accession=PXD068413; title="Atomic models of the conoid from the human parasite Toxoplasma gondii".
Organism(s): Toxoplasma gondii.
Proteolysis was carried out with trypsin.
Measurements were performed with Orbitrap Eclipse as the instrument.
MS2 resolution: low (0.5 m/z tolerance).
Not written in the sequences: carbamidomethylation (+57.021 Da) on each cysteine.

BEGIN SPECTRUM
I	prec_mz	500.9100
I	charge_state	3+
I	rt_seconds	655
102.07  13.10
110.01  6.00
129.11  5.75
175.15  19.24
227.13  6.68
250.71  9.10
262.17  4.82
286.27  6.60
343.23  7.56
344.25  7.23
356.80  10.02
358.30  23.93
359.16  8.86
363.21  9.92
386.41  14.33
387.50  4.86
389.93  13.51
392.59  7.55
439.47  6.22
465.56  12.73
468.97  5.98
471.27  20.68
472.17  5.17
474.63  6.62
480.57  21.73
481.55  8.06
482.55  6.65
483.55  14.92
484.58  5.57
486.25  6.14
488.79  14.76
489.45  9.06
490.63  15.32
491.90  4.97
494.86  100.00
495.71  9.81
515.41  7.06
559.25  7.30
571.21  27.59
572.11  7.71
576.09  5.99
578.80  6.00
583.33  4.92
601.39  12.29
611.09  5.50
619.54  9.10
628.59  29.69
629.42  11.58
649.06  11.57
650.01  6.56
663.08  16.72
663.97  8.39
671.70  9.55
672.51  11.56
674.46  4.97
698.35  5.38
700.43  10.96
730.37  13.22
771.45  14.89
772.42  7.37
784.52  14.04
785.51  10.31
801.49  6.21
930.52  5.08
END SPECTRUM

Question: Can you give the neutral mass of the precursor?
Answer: In daltons, 1499.708, from (m/z − 1.00728) × 3.

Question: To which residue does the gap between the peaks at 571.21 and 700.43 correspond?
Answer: The spacing of 129.22 matches glutamate (E), whose residue mass is 129.04.

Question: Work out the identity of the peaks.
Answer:
175.15: y1
363.21: y3
571.21: y5
286.27: y5 2+
700.43: y6
771.45: y7
601.39: b6
730.37: b7
801.49: b8
930.52: b9
583.33: b6-H2O
356.80: b7-H2O 2+
129.11: a1
358.30: a4
250.71: b5 2+ or y4 2+
386.41: y7 2+ or b4
494.86: prec-H2O 3+
110.01: imm. H
572.11: y5 13C
772.42: y7 13C

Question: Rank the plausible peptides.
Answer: RASANTEAEAHSTR (99%)

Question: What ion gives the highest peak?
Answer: The ion at m/z 494.86 is prec-H2O 3+, corresponding to the whole peptide after loss of water.